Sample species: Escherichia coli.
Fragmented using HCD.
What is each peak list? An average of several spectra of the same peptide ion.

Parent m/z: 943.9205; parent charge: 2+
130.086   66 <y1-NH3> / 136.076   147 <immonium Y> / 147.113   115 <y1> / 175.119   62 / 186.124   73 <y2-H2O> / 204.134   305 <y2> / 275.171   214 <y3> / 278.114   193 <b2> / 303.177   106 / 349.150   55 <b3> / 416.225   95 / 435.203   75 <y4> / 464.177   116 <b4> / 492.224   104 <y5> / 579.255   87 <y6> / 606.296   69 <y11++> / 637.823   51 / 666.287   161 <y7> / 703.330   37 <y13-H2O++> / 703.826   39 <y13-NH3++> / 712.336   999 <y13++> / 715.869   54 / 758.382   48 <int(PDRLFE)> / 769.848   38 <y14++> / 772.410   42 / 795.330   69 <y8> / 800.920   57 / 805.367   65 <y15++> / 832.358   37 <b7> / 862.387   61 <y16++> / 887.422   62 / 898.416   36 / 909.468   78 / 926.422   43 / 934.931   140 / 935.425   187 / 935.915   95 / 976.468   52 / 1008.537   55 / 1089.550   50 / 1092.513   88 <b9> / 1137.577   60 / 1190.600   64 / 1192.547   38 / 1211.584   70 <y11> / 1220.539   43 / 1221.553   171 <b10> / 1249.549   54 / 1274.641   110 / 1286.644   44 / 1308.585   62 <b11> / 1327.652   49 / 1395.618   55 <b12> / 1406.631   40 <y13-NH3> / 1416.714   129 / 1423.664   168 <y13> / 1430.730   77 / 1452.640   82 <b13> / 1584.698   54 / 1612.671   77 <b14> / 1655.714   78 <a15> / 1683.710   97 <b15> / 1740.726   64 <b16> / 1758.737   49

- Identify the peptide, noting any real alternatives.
  YNADPDRLFESSGC(cam)AGK (99%)

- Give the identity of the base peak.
  The identity of the m/z 712.336 peak is y13++: the last 13 residues (PDRLFESSGCAGK), charge 2+.

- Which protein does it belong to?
  Quinone-dependent D-lactate dehydrogenase (dld, P06149), residues 243 to 259.